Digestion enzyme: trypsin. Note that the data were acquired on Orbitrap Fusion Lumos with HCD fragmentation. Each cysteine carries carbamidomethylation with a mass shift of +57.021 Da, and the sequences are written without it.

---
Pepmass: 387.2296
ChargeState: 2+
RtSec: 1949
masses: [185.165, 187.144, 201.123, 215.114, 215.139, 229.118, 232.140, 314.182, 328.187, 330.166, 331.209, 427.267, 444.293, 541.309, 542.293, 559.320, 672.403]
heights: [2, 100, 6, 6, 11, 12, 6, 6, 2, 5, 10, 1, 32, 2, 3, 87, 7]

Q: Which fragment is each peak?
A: 232.140 = y2 +GR, 331.209 = y3 +V, 444.293 = y4 +L, 559.320 = y5 +D, 672.403 = y6 +L, 215.139 = b2 +TL, 330.166 = b3 +D, 215.114 = y2-17, 314.182 = y3-17, 427.267 = y4-17, 541.309 = y5-18, 542.293 = y5-17, 187.144 = a2, 201.123 = int(LD-28), 229.118 = int(LD), 328.187 = int(DLV)

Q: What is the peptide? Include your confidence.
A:
  TLDLVGR (98%)

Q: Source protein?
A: Putative dihydroorotate protein (CTHT_0037330, G0S7X5, Chaetomium thermophilum), residues 405 to 411 (shared; other genes: 1).